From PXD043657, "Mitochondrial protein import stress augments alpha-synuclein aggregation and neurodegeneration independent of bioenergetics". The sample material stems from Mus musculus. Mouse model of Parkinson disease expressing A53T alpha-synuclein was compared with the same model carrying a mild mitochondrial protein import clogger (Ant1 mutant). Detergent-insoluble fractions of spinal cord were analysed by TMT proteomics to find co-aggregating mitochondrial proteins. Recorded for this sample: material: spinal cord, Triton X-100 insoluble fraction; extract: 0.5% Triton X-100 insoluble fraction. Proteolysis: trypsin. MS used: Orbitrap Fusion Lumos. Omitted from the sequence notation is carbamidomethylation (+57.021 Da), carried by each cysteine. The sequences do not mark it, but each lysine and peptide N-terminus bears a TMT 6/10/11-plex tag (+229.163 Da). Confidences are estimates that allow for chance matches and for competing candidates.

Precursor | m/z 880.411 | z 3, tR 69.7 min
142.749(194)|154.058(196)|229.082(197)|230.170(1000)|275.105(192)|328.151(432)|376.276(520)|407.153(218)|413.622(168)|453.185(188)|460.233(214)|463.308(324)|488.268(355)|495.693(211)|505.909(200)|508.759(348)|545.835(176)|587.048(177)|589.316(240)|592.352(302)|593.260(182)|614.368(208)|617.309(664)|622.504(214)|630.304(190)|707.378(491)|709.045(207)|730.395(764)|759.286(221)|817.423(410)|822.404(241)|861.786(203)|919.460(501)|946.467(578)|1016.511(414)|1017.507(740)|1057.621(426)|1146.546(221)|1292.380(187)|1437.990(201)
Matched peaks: 376.28 -> y1, 463.31 -> y2, 592.35 -> y3, 707.38 -> y4, 822.40 -> y5, 919.46 -> y6, 460.23 -> y6²⁺, 1016.51 -> y7, 508.76 -> y7²⁺, 488.27 -> b3, 617.31 -> b4, 730.40 -> b5, 817.42 -> b6, 946.47 -> b7, 1017.51 -> b8, 1146.55 -> b9, 589.32 -> a4, 230.17 -> intact tag
Best match: GNSELSEAENM(+15.99)DTPPDDESK [99%]
Elemental formula: C101[13C]8H173N25[15N]2O46S | Calculated mass: 2638.1958 Da | Explained intensity: 63% | Precursor neutral mass: 2638.211 Da | Order not shown by the fragments: G1-S3, N10-T13